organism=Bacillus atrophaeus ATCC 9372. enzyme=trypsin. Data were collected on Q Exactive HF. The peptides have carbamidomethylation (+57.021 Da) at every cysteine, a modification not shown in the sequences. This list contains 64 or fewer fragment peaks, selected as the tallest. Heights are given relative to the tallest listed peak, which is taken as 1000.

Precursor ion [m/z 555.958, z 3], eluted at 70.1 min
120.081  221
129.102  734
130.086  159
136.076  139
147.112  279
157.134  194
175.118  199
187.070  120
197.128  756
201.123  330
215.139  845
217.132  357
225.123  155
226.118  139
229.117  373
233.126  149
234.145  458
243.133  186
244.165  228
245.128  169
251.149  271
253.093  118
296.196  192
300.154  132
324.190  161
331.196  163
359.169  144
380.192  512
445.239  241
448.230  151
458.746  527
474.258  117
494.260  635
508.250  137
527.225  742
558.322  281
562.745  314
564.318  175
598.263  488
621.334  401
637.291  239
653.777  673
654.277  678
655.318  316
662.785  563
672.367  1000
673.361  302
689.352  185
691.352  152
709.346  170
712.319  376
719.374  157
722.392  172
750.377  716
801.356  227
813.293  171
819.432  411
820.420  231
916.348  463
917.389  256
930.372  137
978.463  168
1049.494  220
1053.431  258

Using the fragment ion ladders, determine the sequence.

Taking the precursor at m/z 555.958 with its charge of 3+, we get a neutral mass of 1664.852 Da.

Here is the y series, read from the C-terminus and starting from water plus a proton (19.018):
y1 147.112: +128.094 = K
y2 244.165: +97.053 = P
y3 331.196: +87.031 = S
y4 445.239: +114.043 = N
y5 558.322: +113.083 = L/I
y6 672.367: +114.045 = N
y7 819.432: +147.065 = F
Step from the last y ion to MH+: 846.43 = an unassigned stretch

b ions, from the N-terminus, starting at a proton (1.007):
b2 251.149: +250.142 = tentatively H + L/I, order unknown
b3 380.192: +129.043 = E
b? 621.334: +241.142 = tentatively L/I + Q, order unknown
b? 750.377: +129.043 = E

Joining the ladders at b 750.377 and y 819.432: 97.06 = P

Result: {250.142}E{241.142}EPFNLNSPK, incomplete where a mass is shown. L is written for L/I.

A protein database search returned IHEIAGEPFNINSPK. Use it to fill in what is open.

- IH: calculated 250.143, observed 250.142
- IAG: calculated 241.143, observed 241.142
The whole peptide comes to 1664.852 Da, against 1664.852 measured.

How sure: 0.99
Assignments: Imm-F 120.081; y1-H2O 129.102; y1-NH3 130.086; y1 147.112; y2 244.165; b2 251.149; y3 331.196; int(PFN) 359.169; b3 380.192; y4 445.239; y8++ 458.746; y5 558.322; b6 621.334; y6 672.367; b7 750.377; y7 819.432
Likely also present: IDKFLASAEKDWSR, charge 3, m/z 555.96; its peaks: y1 175.118; b2 229.117; y3 448.230; y5 691.352; y8 978.463; y9 1049.494